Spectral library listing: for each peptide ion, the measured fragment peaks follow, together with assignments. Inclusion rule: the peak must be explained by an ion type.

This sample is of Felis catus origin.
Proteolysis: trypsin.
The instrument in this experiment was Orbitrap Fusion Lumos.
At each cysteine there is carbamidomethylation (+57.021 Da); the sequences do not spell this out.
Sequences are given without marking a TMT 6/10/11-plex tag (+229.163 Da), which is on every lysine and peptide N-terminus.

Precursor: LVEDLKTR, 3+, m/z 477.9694
102.055	11	immonium E
175.119	41	y1
230.170	63	tag ion
343.254	26	b1
373.758	100	y4++
431.273	11	y5++
442.323	16	b2
472.293	12	parent-NH3+++
545.327	22	y7++
571.364	16	b3
578.870	39	b6++
629.390	22	b7++
686.392	87	b4
Estimated confidence: secure